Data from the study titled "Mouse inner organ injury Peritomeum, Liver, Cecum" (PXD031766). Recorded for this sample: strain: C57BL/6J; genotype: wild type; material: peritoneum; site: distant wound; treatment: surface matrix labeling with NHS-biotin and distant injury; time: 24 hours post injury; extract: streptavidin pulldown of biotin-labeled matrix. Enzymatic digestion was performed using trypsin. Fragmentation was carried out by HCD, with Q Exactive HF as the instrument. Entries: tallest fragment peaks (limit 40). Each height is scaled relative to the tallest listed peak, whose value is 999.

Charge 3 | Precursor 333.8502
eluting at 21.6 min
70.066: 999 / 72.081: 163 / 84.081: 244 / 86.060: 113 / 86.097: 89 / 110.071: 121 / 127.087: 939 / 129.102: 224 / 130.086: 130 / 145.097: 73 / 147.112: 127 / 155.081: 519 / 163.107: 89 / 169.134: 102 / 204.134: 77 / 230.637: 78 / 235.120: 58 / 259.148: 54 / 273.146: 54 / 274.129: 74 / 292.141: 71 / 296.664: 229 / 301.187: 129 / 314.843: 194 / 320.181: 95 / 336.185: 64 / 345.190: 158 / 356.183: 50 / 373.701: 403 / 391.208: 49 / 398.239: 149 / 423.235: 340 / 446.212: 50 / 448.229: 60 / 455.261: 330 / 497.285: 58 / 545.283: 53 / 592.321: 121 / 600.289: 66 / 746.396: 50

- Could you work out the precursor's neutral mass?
  Subtract 1.00728 from the m/z and multiply the result by 3: 998.529 Da.

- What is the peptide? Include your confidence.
  GPVGPHGPPGK, probability 0.99

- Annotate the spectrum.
  70.066 = Imm-P, 72.081 = Imm-V, 84.081 = Imm-K-NH3, 110.071 = Imm-H, 127.087 = a2, 129.102 = y1-H2O, 130.086 = y1-NH3, 147.112 = y1, 155.081 = b2, 204.134 = y2, 235.120 = int(PH), 273.146 = b6^2+, 292.141 = int(GPH), 296.664 = y6^2+, 301.187 = y3, 314.843 = y10^3+, 345.190 = y7^2+, 373.701 = y8^2+, 391.208 = int(VGPH), 398.239 = y4, 423.235 = y9^2+, 455.261 = y5, 545.283 = b6, 592.321 = y6, 746.396 = y8